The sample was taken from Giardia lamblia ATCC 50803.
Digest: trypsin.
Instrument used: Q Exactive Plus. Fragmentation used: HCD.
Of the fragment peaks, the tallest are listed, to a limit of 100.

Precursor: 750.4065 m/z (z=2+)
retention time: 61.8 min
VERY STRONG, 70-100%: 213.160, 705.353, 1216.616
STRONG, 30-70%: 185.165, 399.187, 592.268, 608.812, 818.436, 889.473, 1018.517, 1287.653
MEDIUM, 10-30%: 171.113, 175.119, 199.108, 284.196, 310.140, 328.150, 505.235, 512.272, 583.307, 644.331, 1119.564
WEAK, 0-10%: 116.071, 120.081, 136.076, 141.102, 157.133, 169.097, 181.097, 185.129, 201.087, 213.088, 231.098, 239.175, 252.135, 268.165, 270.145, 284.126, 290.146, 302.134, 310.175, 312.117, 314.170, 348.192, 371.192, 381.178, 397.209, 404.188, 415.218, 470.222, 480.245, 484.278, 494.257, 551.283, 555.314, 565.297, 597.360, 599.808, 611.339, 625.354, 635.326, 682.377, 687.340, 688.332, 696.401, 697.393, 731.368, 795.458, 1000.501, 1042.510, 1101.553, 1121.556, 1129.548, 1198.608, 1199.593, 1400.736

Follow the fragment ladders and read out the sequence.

At charge 2+, a precursor m/z of 750.4065 gives a neutral mass of 1498.798 Da.

Here is the y series, read from the C-terminus and starting from water plus a proton (19.018):
y1 175.119: +156.101 = R
y2 290.146: +115.027 = D
y3 404.188: +114.042 = N
y4 505.235: +101.047 = T
y5 592.268: +87.033 = S
y6 705.353: +113.085 = L/I
y7 818.436: +113.083 = L/I
y8 889.473: +71.037 = A
y9 1018.517: +129.044 = E
y10 1119.564: +101.047 = T
y11 1216.616: +97.052 = P
y12 1287.653: +71.037 = A
y13 1400.736: +113.083 = L/I
Interval from the last y ion to the full peptide (MH+): 99.07 = V

b series, N-terminal residue first, counted from a proton (1.007):
b2 213.160: +212.153 = possibly L/I + V (order not shown)
b3 284.196: +71.036 = A
b(n) 611.339: +327.143 = residues not identified by this step
b(n) 682.377: +71.038 = A
b(n) 795.458: +113.081 = L/I

With a calculated mass of 1498.799 Da, VLAPTEAIISTNDR is the matched peptide. The ladders do not distinguish L from I.

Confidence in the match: 0.99
Fragment annotation:
  175.12 y1+
  290.15 y2+
  404.19 y3+
  505.24 y4+
  592.27 y5+
  705.35 y6+
  818.44 y7+
  889.47 y8+
  1018.52 y9+
  1119.56 y10+
  1216.62 y11+
  608.81 y11++
  1287.65 y12+
  644.33 y12++
  1400.74 y13+
  213.16 b2+
  284.20 b3+
  611.34 b6+
  682.38 b7+
  795.46 b8+
  687.34 y6-H2O+
  688.33 y6-NH3+
  1000.50 y9-H2O+
  1101.55 y10-H2O+
  551.28 y10-H2O++
  1198.61 y11-H2O+
  1199.59 y11-NH3+
  599.81 y11-H2O++
  635.33 y12-H2O++
  185.17 a2+
  141.10 internal AP-CO
  157.13 internal LA-CO
  169.10 internal AP
  171.11 internal PT-CO
  181.10 internal PT-H2O
  185.13 internal LA
  199.11 internal PT
  201.09 internal EA
  213.09 internal TE-H2O
  231.10 internal TE
  252.14 internal APT-H2O
  270.15 internal APT
  284.13 internal TEA-H2O
  302.13 internal TEA
  310.14 internal PTE-H2O
  314.17 internal EAI
  328.15 internal PTE
  399.19 internal APTE
  415.22 internal TEAI
  512.27 internal PTEAI
  625.35 internal PTEAII